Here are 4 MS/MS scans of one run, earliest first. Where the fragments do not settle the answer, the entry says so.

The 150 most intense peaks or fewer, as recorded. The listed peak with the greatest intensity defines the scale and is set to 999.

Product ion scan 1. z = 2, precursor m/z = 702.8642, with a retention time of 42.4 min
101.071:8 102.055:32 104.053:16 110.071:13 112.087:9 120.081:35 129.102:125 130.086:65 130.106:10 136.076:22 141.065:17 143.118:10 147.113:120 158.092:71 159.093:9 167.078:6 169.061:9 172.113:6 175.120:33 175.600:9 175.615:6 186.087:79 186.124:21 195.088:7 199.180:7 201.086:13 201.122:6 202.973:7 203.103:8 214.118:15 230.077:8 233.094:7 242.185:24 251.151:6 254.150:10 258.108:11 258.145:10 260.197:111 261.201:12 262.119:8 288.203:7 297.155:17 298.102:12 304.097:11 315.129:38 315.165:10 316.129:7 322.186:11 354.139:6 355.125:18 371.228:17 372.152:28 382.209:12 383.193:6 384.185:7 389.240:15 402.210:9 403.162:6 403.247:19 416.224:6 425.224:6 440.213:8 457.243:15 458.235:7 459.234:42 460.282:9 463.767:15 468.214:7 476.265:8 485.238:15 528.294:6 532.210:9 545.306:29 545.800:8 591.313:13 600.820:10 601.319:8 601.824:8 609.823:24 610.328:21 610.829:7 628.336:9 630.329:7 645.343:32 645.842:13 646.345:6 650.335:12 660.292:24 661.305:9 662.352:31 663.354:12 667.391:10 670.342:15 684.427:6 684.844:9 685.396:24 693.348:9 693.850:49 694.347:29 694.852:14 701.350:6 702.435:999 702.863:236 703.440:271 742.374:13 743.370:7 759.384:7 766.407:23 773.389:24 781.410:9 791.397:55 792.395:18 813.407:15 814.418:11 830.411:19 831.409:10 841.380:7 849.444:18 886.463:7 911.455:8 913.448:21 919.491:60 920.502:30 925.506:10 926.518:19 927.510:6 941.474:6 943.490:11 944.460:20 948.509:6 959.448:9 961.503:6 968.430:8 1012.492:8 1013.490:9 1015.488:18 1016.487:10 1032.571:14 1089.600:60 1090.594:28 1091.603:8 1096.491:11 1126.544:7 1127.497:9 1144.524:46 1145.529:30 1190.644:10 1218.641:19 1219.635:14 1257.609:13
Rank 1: NAEGLKEAMAEIK as its M+1 isotope
ID confidence: very strong
Next best: none in contention
Matched intensity: 42%
Precursor neutral mass: 1403.714 Da (M+1 peak)
Assigned peaks: imm(E) at 102.055, imm(M) at 104.053, y1-H2O at 129.102, y1-NH3 at 130.086, y1-H2O isotope at 130.106, y1 at 147.113, a2 at 158.092, b2-NH3 at 169.061, b2 at 186.087, int(AE) at 201.086, y2-H2O at 242.185, int(AEG) at 258.108, int(KE) at 258.145, y2 at 260.197, y2 isotope at 261.201, b3-NH3 at 298.102, b3 at 315.129, b4-H2O at 354.139, b4-NH3 at 355.125, y3-H2O at 371.228, b4 at 372.152, y3 at 389.240, int(EAMA) at 403.162, a5 at 457.243, y4 at 460.282, b5-NH3 at 468.214, b5 at 485.238, y10++ at 545.306, y5 at 591.313, y11-H2O++ at 600.820, y11-H2O++ isotope at 601.319, y11-H2O++ 2nd isotope at 601.824, y11++ at 609.823, y11++ isotope at 610.328, y11++ 2nd isotope at 610.829, y12++ at 645.343, y12++ isotope at 645.842, y12++ 2nd isotope at 646.345, y6 at 662.352, y6 isotope at 663.354, precursor-H2O++ at 693.348, precursor-NH3++ at 693.850, precursor-NH3++ isotope at 694.347, precursor-NH3++ 2nd isotope at 694.852, b7 at 742.374, y7-H2O at 773.389, y7 at 791.397, y7 isotope at 792.395, b8 at 813.407, b8 isotope at 814.418, y8 at 919.491, y8 isotope at 920.502, b9 at 944.460, b10 at 1015.488, b10 isotope at 1016.487, y9 at 1032.571, y10 at 1089.600, y10 isotope at 1090.594, y10 2nd isotope at 1091.603, b11-NH3 at 1127.497, b11 at 1144.524, b11 isotope at 1145.529, y11 at 1218.641, y11 isotope at 1219.635, b12 at 1257.609

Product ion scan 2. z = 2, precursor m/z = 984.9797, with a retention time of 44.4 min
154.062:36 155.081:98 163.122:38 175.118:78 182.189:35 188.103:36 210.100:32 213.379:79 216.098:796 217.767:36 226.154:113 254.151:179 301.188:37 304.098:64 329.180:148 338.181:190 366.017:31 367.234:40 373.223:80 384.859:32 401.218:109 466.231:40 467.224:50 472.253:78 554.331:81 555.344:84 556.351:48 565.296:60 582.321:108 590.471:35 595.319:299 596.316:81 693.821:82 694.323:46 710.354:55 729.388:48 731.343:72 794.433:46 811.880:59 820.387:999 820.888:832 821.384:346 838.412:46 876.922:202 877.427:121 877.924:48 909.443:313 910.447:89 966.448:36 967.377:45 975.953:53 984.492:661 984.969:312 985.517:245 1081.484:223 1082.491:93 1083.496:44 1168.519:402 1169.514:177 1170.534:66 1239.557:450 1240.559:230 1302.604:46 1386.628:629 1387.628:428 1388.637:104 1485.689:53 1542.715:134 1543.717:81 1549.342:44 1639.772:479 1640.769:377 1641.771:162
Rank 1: TNLPGVFASGDAQDKEYR as its M+1 isotope
ID confidence: strong
Next best: TNIPGVFASGDAQDKEYR as its M+1 isotope (very weak)
The I/L forms fit the peaks equally well.
Matched intensity: 80%
Precursor neutral mass: 1967.945 Da (M+1 peak)
Assigned peaks, taking the likeliest candidate: int(PG) at 155.081, y1 at 175.118, a2 at 188.103, b2 at 216.098, int(PGV) at 254.151, a3 at 301.188, b3 at 329.180, y2 at 338.181, int(LPGV) at 367.234, int(PGVF) at 401.218, b5-NH3 at 466.231, y3 at 467.224, int(PGVFA) at 472.253, a6 at 554.331, b6-NH3 at 565.296, b6 at 582.321, y4 at 595.319, y12++ at 693.821, y12++ isotope at 694.323, y5 at 710.354, b7 at 729.388, y15-NH3++ at 811.880, y15++ at 820.387, y15++ isotope at 820.888, y15++ 2nd isotope at 821.384, y6 at 838.412, y16++ at 876.922, y16++ isotope at 877.427, y16++ 2nd isotope at 877.924, y7 at 909.443, y7 isotope at 910.447, precursor-NH3++ at 975.953, y9 at 1081.484, y9 isotope at 1082.491, y9 2nd isotope at 1083.496, y10 at 1168.519, y10 isotope at 1169.514, y11 at 1239.557, y11 isotope at 1240.559, y12 at 1386.628, y12 isotope at 1387.628, y12 2nd isotope at 1388.637, y13 at 1485.689, y14 at 1542.715, y14 isotope at 1543.717, y15 at 1639.772, y15 isotope at 1640.769, y15 2nd isotope at 1641.771

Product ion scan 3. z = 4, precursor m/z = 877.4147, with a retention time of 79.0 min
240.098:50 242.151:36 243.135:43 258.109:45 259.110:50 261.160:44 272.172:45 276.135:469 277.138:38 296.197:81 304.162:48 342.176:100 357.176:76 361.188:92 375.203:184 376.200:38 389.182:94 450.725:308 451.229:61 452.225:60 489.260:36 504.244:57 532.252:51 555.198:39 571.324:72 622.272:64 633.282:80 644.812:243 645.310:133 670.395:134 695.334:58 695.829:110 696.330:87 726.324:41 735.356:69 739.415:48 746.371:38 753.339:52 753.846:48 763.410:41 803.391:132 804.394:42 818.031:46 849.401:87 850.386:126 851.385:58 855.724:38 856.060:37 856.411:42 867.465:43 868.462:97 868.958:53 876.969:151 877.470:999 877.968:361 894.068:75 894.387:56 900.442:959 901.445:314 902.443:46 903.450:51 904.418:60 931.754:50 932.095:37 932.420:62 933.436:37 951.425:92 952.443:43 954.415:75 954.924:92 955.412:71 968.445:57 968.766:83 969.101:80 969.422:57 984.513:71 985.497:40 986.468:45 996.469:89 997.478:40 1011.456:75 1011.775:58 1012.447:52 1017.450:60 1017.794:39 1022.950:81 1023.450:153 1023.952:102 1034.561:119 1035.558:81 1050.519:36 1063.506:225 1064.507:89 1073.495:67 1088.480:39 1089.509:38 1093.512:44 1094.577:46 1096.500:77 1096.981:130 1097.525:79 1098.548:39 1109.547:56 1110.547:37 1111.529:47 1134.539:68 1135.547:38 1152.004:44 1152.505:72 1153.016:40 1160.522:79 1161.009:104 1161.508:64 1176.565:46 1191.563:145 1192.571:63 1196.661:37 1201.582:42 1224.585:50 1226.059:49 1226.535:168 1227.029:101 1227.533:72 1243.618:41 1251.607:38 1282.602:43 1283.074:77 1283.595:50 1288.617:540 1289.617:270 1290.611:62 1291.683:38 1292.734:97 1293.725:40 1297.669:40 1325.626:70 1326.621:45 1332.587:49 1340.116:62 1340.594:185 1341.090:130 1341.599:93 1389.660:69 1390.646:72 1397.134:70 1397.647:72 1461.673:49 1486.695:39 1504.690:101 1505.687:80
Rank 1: NLNLEQIDLMQ(deam)FHTWDDVWSDREEWQR as its M+2 isotope
ID confidence: moderate
Next best: NLNLEQIDLMQFHTWDDVWSDREEWQR as its M+3 isotope (very weak)
Either deamidation, or the instrument picked a heavier isotope.
Precursor neutral mass: 3505.630 Da (M+2 peak)
Assigned peaks, taking the likeliest candidate: b3 at 342.176, y6++ at 452.225, y3 at 489.260, b6-NH3 at 695.334, y10++ at 695.829, y10++ isotope at 696.330, y11++ at 753.339, y11++ isotope at 753.846, y18+++ at 818.031, y20+++ at 894.068, y6 at 903.450, y14++ at 954.415, y14++ isotope at 954.924, y23+++ at 1017.450, y15++ at 1022.950, y15++ isotope at 1023.450, y15++ 2nd isotope at 1023.952, y8-NH3 at 1088.480, y16++ at 1096.500, y17-H2O++ at 1152.004, y17-NH3++ at 1152.505, y17-NH3++ isotope at 1153.016, y17++ at 1161.009, y17++ isotope at 1161.508, b19-H2O++ at 1191.563, y18++ at 1226.535, y18++ isotope at 1227.029, y18++ 2nd isotope at 1227.533, y19++ at 1283.074, y20++ at 1340.594, y20++ isotope at 1341.090, y20++ 2nd isotope at 1341.599, y10 at 1390.646, y21++ at 1397.134, y21++ isotope at 1397.647

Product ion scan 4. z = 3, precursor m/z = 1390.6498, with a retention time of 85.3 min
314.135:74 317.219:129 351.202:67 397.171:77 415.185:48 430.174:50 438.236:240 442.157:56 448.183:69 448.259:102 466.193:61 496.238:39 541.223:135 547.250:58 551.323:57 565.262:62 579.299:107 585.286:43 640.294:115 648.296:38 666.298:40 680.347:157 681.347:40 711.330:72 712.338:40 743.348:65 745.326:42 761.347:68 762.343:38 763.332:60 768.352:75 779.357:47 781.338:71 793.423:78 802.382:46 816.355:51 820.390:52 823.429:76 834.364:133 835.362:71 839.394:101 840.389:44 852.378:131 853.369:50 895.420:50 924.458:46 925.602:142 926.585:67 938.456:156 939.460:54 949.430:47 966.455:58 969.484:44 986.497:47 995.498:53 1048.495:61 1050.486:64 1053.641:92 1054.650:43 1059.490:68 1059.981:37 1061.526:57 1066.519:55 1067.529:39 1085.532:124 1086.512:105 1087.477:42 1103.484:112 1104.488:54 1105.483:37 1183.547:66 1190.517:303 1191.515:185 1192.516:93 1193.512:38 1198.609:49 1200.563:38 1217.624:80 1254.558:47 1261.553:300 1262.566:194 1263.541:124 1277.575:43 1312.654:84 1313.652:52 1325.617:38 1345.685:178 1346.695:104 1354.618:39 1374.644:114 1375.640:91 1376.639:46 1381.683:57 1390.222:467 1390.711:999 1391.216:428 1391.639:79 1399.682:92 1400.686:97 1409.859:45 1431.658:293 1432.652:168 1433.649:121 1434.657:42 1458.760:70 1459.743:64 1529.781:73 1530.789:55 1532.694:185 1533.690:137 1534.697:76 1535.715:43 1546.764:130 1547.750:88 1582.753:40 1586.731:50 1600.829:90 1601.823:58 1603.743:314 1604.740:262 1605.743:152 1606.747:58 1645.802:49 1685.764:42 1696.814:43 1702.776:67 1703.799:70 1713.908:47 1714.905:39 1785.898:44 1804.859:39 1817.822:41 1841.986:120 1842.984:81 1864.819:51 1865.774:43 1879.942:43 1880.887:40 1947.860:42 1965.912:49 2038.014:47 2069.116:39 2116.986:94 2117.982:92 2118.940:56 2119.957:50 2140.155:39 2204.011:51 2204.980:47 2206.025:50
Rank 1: NDTFSTLPEGQN(deam)SFYYPAVSASFVFSNLFDSNAISFGK
ID confidence: weak
Next best: NDTFSTLPEGQNSFYYPAVSASFVFSNLFDSNAISFGK as its M+1 isotope (weak)
Either deamidation, or the instrument picked a heavier isotope.
Precursor neutral mass: 4168.928 Da
Assigned peaks, taking the likeliest candidate: y3 at 351.202, y4 at 438.236, y5 at 551.323, b7-H2O at 761.347, b7-H2O isotope at 762.343, b7 at 779.357, y8 at 823.429, y9 at 938.456, y9 isotope at 939.460, y10 at 1085.532, b11 at 1190.517, b11 isotope at 1191.515, b11 2nd isotope at 1192.516, b11 3rd isotope at 1193.512, y11 at 1198.609, y12 at 1312.654, y12 isotope at 1313.652, y13-H2O at 1381.683, y13 at 1399.682, y13 isotope at 1400.686, y14 at 1546.764, y15 at 1645.802, b16 at 1865.774, y17 at 1879.942, y19 at 2038.014

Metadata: The sample under study is from Maribacter sp. MAR_2009_72. Sample details: strain: MAR_2009_72 (DSM 29384); material: cells; medium: HaHa_100V with 0.3 g/L casamino acids; treatment: galactose; dose: 2 g/L; time: harvest at OD600 0.25. The proteins were cleaved with trypsin. Fragmentation was carried out by HCD, with Q Exactive HF as the instrument.